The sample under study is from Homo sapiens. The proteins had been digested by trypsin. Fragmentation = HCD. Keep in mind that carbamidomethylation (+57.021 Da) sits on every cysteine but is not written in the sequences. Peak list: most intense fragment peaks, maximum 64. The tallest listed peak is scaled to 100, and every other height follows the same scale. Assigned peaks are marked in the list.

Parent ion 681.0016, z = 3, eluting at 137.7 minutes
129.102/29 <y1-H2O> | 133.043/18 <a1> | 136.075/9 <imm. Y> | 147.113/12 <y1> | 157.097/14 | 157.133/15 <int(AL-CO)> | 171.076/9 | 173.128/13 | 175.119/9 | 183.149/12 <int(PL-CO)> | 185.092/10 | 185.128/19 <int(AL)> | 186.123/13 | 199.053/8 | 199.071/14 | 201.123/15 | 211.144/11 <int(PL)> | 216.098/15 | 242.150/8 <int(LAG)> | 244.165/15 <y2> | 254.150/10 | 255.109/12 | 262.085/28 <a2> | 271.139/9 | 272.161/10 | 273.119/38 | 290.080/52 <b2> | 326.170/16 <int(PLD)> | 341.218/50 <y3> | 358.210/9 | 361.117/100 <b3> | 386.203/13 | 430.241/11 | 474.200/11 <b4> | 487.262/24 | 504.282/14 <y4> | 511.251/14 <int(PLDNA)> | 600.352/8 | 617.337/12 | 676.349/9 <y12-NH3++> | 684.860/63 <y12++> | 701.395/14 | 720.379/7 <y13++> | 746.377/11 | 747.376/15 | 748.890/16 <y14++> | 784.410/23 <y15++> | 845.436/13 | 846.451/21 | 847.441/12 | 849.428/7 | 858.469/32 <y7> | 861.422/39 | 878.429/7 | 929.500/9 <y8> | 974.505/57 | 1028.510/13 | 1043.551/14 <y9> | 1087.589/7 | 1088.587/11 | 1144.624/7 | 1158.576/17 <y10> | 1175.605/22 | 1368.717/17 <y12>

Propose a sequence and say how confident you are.
  CEALAGAPLDNAPKEYPPK: 99%